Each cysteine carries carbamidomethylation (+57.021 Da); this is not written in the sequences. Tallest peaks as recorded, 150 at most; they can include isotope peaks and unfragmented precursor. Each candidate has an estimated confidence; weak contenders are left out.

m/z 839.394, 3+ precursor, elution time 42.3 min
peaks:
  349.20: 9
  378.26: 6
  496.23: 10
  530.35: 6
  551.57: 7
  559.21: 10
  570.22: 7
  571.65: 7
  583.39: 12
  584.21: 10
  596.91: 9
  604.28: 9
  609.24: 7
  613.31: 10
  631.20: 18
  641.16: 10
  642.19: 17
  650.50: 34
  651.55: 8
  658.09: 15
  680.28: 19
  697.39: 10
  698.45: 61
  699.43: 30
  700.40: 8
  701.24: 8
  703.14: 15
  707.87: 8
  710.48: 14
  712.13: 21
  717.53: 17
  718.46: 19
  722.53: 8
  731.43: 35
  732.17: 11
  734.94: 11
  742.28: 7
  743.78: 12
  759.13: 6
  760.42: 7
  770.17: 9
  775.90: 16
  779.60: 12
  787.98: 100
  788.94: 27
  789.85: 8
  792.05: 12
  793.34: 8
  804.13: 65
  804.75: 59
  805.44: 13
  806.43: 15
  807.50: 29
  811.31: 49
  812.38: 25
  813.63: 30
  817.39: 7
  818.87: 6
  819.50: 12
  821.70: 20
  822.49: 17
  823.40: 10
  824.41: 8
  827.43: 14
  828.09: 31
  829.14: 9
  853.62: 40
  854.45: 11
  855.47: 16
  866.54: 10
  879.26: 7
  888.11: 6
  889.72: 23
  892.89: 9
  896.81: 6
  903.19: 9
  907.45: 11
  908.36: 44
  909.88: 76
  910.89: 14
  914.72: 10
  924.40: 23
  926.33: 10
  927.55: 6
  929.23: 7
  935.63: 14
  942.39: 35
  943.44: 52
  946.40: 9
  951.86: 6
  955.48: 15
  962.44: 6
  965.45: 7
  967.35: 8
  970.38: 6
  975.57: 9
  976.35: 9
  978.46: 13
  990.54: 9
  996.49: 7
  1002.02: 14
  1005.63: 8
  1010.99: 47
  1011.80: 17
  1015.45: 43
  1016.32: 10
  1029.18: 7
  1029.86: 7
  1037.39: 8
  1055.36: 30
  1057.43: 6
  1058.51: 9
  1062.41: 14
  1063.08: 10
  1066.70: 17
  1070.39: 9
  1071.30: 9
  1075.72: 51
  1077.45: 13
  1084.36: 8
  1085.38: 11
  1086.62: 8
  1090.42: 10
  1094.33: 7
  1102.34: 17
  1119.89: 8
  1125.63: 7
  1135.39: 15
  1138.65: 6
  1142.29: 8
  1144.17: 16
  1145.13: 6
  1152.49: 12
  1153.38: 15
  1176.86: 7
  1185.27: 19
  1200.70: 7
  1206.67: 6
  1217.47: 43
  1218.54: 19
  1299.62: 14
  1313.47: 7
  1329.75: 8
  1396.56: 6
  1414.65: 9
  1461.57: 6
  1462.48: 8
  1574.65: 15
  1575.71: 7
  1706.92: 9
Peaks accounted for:
- 349.20: y3 +DSK
- 496.23: y4 +F
- 811.31: y7 +LDS
- 942.39: y8 +M
- 1055.36: y9 +L
- 1299.62: y11 +PF
- 650.50: y11²⁺
- 1414.65: y12 +D
- 707.87: y12²⁺
- 903.19: y15²⁺ +QDF
- 1152.49: y20²⁺
- 613.31: b6
- 955.48: b9 +VQD
- 1217.47: b11 +FD
- 609.24: b11²⁺
- 1461.57: b13 +PF
- 731.43: b13²⁺
- 1574.65: b14 +L
- 787.98: b14²⁺
- 853.62: b15²⁺ +M
- 909.88: b16²⁺ +L
- 967.35: b17²⁺ +D
- 1010.99: b18²⁺ +S
- 680.28: y6-H2O
- 793.34: y7-H2O
- 924.40: y8-H2O
- 1037.39: y9-H2O
- 1396.56: y12-H2O
- 1085.38: b10-NH3
- 1075.72: b19-H2O²⁺
- 812.38: y7+i
- 1218.54: b11+i
- 1575.71: b14+i
Plausible peptides:
- VLGNNDVQDFDPFLMLDSFDSK [very high]
Formula: C112H166N26O38S | Theoretical neutral mass: 2515.1577 Da | Explained intensity: 34% | Cleavages seen: 13 of 21 | Residues whose order the peaks leave open: V1-L2, G3-D6, Q8-D9, P12-F13, D20-K22

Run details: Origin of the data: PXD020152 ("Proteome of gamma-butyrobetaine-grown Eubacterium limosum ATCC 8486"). Sampled organism(s): Eubacterium limosum. The sample: strain: ATCC 8486; genome: CP019962.1; material: cells; treatment: gamma-butyrobetaine as growth substrate; dose: 50 mM; medium: defined anaerobic low salt medium. Proteins were subjected to digestion with trypsin. Which instrument? Orbitrap Fusion. Fragment m/z values are accurate only to about 0.5.